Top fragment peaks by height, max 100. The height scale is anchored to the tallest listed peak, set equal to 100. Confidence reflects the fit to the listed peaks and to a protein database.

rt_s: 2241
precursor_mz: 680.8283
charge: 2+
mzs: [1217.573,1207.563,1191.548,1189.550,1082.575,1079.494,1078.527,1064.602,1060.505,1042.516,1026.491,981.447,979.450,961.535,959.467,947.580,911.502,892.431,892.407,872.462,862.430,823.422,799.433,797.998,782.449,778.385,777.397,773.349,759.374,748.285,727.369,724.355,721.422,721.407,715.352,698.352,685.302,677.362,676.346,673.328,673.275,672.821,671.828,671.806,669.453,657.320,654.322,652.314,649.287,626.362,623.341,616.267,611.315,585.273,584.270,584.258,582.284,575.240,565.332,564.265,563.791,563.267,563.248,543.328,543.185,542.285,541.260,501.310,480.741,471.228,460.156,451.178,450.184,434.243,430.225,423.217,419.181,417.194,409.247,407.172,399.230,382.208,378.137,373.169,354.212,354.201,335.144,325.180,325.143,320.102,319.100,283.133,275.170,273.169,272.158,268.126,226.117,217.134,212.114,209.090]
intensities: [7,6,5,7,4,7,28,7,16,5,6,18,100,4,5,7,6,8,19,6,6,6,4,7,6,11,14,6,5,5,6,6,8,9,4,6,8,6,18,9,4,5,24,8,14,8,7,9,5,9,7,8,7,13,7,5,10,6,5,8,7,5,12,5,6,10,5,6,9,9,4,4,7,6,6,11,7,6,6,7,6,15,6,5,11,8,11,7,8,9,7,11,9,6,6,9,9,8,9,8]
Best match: GPQVSDTLLDC[Carbamidomethyl]R
Estimated probability: 99%
Mods: carbamidomethylation on C11; Chemical formula: C55H93N17O21S; Calculated mass: 1359.6453 Da; Intensity explained: 34%; Cleavages seen: 9 of 11; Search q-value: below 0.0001; Species: Homo sapiens; Observed mass: 1359.642 Da
Identified fragments:
335.144: y2
354.212: a4
382.208: b4
450.184: y3
563.267: y4
584.270: b6
652.314: y11++
657.320: a7
671.828: precursor-H2O++
676.346: y5
685.302: b7
759.374: y6-H2O
777.397: y6
892.431: y7
979.450: y8
1026.491: b10
1060.505: y9-H2O
1078.527: y9
1189.550: y10-NH3

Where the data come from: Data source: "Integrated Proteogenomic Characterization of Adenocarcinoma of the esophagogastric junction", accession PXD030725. The origin of the sample is Homo sapiens. The sample: material: esophagogastric junction tissue. Digestion: trypsin. Instrument | autoflex.